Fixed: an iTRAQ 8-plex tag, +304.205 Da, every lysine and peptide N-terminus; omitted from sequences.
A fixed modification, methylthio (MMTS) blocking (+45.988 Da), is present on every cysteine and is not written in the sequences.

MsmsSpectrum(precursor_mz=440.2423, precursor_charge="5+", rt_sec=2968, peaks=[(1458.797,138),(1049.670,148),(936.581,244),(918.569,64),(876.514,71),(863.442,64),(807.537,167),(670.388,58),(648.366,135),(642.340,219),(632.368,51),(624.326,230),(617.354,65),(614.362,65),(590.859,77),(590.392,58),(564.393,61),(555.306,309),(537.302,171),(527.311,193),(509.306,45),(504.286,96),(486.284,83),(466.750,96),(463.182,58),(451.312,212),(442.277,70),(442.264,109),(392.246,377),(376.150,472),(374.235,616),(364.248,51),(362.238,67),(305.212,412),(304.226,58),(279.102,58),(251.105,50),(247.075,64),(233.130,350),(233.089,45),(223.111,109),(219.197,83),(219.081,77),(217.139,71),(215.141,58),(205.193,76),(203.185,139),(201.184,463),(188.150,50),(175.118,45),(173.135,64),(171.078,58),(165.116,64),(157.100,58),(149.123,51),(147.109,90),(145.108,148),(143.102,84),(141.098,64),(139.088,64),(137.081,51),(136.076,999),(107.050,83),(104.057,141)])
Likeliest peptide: SYSPYDMLESIRK (0.99)
Modified residues: only the fixed ones
Molecular formula: C84[13C]14H157N23[15N]2O29S
Calculated monoisotopic mass: 2196.1710 Da
Cleavages seen: 10 of 12
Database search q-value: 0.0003
Observed mass: 2196.175 Da
Residues whose order the peaks leave open: S10-R12
Peak labels:
451.312: y1+
807.537: y4+
936.581: y5+
1049.670: y6+
590.859: y7++
648.366: y8++
1458.797: y9+
392.246: b1+
555.306: b2+
642.340: b3+
590.392: y2-NH3+
918.569: y5-H2O+
537.302: b2-H2O+
624.326: b3-H2O+
364.248: a1+
527.311: a2+
219.081: internal DM-CO
247.075: internal DM
251.105: internal YS
376.150: internal PYD
463.182: internal SPYD
136.076: immonium Y
305.212: intact tag
137.081: immonium Y M+1

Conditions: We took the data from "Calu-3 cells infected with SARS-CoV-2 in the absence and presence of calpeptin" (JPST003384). Derived from Homo sapiens. Conditions of this sample: strain: Calu-3; material: cells. The proteins underwent trypsin digestion. The data come from TripleTOF 5600.